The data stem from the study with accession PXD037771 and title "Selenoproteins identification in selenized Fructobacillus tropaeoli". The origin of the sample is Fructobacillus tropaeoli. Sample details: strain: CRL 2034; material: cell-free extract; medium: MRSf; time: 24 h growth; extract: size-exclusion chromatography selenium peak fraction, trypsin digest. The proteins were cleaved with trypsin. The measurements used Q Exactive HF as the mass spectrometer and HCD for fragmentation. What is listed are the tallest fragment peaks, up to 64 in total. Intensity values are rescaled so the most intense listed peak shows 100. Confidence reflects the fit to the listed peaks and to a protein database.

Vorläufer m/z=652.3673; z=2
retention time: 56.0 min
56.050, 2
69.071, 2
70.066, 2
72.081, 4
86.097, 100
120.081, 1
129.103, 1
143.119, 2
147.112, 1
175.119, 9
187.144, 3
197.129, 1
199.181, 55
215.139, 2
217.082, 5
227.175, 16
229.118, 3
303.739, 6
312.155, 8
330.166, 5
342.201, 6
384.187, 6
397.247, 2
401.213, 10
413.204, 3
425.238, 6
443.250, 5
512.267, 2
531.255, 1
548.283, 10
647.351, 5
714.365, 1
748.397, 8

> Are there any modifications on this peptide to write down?
Modifications to report: none.

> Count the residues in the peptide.
It has 11 residues.

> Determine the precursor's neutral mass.
Taking the proton mass 1.00728 off the m/z and then multiplying by 2 gives 1302.720 Da.

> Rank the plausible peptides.
IIDTLTVFPER, 99%

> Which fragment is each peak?
70.066: imm. P
72.081: imm. V
86.097: imm. L/I
120.081: imm. F
175.119: y(1)
187.144: int. TL-CO
197.129: int. TL-H2O
199.181: a(2)
215.139: int. TL
217.082: int. DT
227.175: b(2)
229.118: int. ID
312.155: int. IDT-H2O
330.166: int. IDT
342.201: b(3)
384.187: y(3)-NH3
401.213: y(3)
425.238: b(4)-H2O
443.250: b(4)
531.255: y(4)-NH3
548.283: y(4)
647.351: y(5)
748.397: y(6)